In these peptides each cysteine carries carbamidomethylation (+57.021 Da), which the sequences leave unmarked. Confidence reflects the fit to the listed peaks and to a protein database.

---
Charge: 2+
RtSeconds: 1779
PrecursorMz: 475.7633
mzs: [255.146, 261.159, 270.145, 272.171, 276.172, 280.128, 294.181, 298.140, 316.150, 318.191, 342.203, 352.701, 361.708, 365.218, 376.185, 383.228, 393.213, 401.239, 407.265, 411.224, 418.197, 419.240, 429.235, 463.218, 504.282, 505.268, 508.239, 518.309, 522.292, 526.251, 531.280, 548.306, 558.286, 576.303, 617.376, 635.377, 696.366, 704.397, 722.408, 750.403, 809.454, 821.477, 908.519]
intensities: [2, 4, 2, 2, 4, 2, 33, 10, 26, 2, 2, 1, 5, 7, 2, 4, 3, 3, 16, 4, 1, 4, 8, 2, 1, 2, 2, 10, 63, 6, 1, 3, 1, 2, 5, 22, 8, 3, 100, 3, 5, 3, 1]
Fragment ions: 294.18 (y2), 407.27 (y3), 522.29 (y4), 635.38 (y5), 318.19 (y5++), 722.41 (y6), 361.71 (y6++), 821.48 (y7), 316.15 (b3), 429.24 (b4), 276.17 (y2-H2O), 504.28 (y4-H2O), 505.27 (y4-NH3), 704.40 (y6-H2O), 352.70 (y6-H2O++), 298.14 (b3-H2O), 411.22 (b4-H2O), 526.25 (b5-H2O), 401.24 (a4), 261.16 (internal-LF), 342.20 (internal-LDL), 376.19 (internal-DLF)
Sequences that fit:
- EVSLDLFK | 0.99
Theoretical neutral mass: 949.5120 Da
Bond coverage: 6 of 7
From protein: Glu/Leu/Phe/Val dehydrogenase family protein (MXAN_4327, Q1D4C2)
Protein positions: 149-156
Residues whose order the peaks leave open: F7-K8
Probable second peptide in the scan: LDRVPDLVVFPR, charge 3, m/z 475.95; its peaks: 272.17 (y2), 419.24 (y3), 518.31 (y4), 617.38 (y5), 696.37 (b6), 809.45 (b7), 908.52 (b8)

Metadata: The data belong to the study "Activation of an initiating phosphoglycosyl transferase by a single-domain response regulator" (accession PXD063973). Material from Myxococcus xanthus DK 1622 was analysed. Conditions of this sample: strain: DK1622 background; material: cells. Proteins were cut into peptides with trypsin. These are HCD spectra acquired on Orbitrap Exploris 480.